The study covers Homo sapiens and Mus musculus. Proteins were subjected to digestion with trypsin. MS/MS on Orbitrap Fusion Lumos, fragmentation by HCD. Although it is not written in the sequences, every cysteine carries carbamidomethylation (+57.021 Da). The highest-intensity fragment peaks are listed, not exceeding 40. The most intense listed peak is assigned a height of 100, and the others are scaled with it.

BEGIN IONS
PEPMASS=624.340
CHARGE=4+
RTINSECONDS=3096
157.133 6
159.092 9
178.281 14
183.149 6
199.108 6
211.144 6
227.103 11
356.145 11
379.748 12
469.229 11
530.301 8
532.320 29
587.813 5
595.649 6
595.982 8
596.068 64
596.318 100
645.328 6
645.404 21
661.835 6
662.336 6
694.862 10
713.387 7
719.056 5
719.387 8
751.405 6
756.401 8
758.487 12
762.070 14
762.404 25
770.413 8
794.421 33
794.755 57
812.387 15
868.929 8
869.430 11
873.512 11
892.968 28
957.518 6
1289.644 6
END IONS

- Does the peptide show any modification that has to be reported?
  No modifications to list.

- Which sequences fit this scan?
  1) IPEELKPWLVDDWDLITRQK, 0.99

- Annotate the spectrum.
  imm. W (159.092), a2 (183.149), int(PE-CO) (199.108), b2 (211.144), int(PE) (227.103), int(PEE) (356.145), y6^2 (379.748), b4 (469.229), y8^2 (530.301), y4 (532.320), y9^2 (587.813), y14^3 (595.649), y14^3 13C (595.982), y19^4 (596.068), y19^4 13C (596.318), y10^2 (645.328), y5 (645.404), y11^2 (694.862), y17^3 (719.056), y17^3 13C (719.387), y12^2 (751.405), y6 (758.487), y18^3 (762.070), y18^3 13C (762.404), y19^3 (794.421), y19^3 13C (794.755), b14^2 (868.929), b14^2 13C (869.430), y7 (873.512), y14^2 (892.968), y10 (1289.644)